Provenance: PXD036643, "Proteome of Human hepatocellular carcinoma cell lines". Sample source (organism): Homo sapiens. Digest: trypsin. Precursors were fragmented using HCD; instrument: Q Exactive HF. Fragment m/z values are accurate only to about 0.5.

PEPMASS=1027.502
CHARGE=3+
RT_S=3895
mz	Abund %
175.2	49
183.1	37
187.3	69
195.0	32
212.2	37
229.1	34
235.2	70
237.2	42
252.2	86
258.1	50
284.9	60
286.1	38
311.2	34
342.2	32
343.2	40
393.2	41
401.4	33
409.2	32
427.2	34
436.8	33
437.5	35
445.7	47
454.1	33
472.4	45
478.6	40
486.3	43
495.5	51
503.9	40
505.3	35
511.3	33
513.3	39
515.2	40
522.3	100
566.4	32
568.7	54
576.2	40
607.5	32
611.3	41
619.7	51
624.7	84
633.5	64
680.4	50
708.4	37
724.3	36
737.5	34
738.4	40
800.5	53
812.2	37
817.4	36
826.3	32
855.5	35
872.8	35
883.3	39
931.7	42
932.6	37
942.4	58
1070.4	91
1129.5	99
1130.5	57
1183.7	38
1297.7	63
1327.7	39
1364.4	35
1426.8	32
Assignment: TLQEVHFLLHPSDHENIQAFSDEFAR, probability 99%
Formula: C138H202N38O43; Measured neutral mass: 3079.484 Da; Residues whose order the peaks leave open: T1-Q3, E4-H6, L8-P11, S12-H14, I17-Q18, A19-F20, S21-D22, F24-A25
Annotation:
y1: 175.2
a2: 187.3
b3: 343.2
y3: 393.2
y4: 522.3
b6: 708.4
y6: 724.3
b7: 855.5
y15^2: 883.3
y8: 942.4
y9 or b18^2: 1070.4
y10: 1183.7
y11: 1297.7
y12: 1426.8